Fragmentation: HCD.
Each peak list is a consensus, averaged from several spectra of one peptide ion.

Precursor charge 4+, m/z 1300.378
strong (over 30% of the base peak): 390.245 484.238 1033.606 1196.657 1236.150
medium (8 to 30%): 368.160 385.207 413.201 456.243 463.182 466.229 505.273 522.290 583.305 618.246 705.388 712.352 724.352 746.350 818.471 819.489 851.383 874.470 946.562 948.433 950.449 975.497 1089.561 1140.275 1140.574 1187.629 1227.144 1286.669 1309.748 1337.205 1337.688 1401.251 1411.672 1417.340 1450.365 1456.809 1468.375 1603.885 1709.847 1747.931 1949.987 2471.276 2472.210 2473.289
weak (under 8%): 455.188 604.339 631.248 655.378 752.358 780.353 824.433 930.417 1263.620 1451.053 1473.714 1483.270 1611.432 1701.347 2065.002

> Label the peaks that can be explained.
368.160 [b3] | 390.245 [y3] | 413.201 [int. PSDI] | 455.188 [int. PENN] | 463.182 [int. YPSD] | 484.238 [int. PSDIA] | 505.273 [y4] | 522.290 [int. PPVLD] | 583.305 [y15^3+] | 604.339 [y5] | 618.246 [int. PENNY] | 655.378 [y11^2+] | 705.388 [y6] | 746.350 [int. PENNYK] | 752.358 [a7] | 780.353 [b7] | 818.471 [y7] | 824.433 [y22^3+] | 851.383 [b8] | 874.470 [y15^2+] | 946.562 [y8] | 950.449 [b9] | 975.497 [y17^2+] | 1033.606 [y9] | 1089.561 [y19^2+] | 1187.629 [y21^2+] | 1196.657 [y10] | 1227.144 [y22-H2O^2+] | 1236.150 [y22^2+] | 1286.669 [y23^2+] | 1309.748 [y11] | 1337.205 [y24^2+] | 1337.688 [y24^2+ isotope] | 1401.251 [y25^2+] | 1456.809 [y12] | 1473.714 [y39^3+] | 1603.885 [y13] | 1701.347 [y30-NH3^2+] | 1709.847 [y30^2+] | 1747.931 [y15] | 1949.987 [y17] | 2065.002 [y18] | 2471.276 [y22]

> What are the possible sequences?
GFYPSDIAVEWESNGQPENNYKTTPPVLDSDGSFFLYSKLTVDKSR
How sure: 0.99

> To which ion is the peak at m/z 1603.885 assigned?
Peak m/z 1603.885 -> y13: the last 13 residues (FFLYSKLTVDKSR), charge 1+.

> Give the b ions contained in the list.
b3, b7, b8 and b9.

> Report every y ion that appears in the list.
y3, y4, y5, y6, y7, y8, y9, y10, y11, y12, y13, y15, y17, y18, y19, y21, y22, y23, y24, y25, y30 and y39.